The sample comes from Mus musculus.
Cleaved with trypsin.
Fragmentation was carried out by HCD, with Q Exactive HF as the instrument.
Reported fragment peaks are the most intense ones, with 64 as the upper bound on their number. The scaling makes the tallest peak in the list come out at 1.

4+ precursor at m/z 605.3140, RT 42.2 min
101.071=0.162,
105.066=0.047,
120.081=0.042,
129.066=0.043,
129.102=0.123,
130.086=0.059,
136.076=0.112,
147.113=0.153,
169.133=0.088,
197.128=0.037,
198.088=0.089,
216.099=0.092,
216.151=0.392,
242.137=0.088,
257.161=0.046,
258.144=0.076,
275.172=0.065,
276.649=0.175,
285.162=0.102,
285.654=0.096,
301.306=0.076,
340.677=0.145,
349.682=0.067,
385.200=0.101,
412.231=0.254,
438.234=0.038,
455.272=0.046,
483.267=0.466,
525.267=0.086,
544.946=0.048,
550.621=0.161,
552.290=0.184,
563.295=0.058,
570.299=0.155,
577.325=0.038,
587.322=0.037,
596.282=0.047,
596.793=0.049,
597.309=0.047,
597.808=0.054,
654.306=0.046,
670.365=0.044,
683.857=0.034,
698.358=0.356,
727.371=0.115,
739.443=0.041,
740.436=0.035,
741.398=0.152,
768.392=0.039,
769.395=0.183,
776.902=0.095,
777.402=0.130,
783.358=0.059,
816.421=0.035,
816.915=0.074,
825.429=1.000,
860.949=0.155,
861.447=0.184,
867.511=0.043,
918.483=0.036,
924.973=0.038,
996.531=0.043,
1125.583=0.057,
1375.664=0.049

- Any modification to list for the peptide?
  No reportable modification.

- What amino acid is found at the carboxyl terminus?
  K (lysine).

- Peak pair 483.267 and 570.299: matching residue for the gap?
  It works out to 87.032, which fits serine (S) (residue mass 87.032).

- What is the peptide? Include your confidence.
  RSPAASQAPVSRVSLQEESYQK [almost certain]

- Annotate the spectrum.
  * 101.071 = immonium Q
* 129.102 = y1-H2O
* 130.086 = y1-NH3
* 136.076 = immonium Y
* 147.113 = y1
* 169.133 = internal-PV-CO
* 197.128 = internal-PV
* 198.088 = internal-SQ-H2O
* 216.099 = internal-SQ
* 242.137 = b5²⁺
* 257.161 = y2-H2O
* 258.144 = y2-NH3
* 275.172 = y2
* 276.649 = b6-H2O²⁺
* 285.654 = b6²⁺
* 340.677 = b7-H2O²⁺
* 349.682 = b7²⁺
* 385.200 = b8²⁺
* 412.231 = b4
* 438.234 = y3
* 455.272 = a5
* 483.267 = b5
* 525.267 = y4
* 550.621 = y14³⁺
* 552.290 = b6-H2O
* 570.299 = b6
* 596.793 = y10-H2O²⁺
* 654.306 = y5
* 670.365 = a7
* 683.857 = y11²⁺
* 698.358 = b7
* 727.371 = y12²⁺
* 741.398 = a8
* 768.392 = y13-NH3²⁺
* 769.395 = b8
* 776.902 = y13²⁺
* 777.402 = y13²⁺ 13C
* 783.358 = y6
* 816.421 = y14-H2O²⁺
* 816.915 = y14-NH3²⁺
* 825.429 = y14²⁺
* 860.949 = y15²⁺
* 861.447 = y15²⁺ 13C
* 924.973 = y16²⁺

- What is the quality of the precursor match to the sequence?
  m/z (calc) = 605.3148; error = -1.2 ppm.

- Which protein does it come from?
  Phosphodiesterase (Pde4b, B1AWC9), residues 196 to 217.

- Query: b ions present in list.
  b4, b5, b6, b7 and b8.